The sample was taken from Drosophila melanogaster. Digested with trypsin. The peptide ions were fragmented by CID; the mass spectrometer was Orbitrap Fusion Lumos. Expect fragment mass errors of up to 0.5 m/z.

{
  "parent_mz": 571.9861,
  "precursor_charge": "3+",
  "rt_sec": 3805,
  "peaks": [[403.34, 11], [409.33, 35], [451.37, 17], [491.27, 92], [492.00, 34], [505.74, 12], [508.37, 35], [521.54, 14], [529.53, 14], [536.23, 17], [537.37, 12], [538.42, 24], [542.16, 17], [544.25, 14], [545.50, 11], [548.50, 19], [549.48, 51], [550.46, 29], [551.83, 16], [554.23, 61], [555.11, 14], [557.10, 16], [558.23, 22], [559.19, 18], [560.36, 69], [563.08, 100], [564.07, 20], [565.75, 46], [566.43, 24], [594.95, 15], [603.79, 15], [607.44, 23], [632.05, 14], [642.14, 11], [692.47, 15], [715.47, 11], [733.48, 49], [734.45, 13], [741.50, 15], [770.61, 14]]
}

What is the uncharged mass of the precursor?
Multiplying (m/z − 1.00728) by 3 gives a neutral mass of 1712.936 Da.

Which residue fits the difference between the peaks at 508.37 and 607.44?
Difference 99.07, in line with valine (V) (residue mass 99.07).

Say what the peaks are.
409.33 y3, 508.37 y4, 607.44 y5, 491.27 y9++, 549.48 b2, 733.48 b4, 554.23 b8++, 603.79 b9++, 715.47 b4-H2O, 770.61 b12++ or y6, 734.45 b4 isotope

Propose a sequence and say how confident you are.
(tmtpro)-IMPSPGGYVVPHR (confident)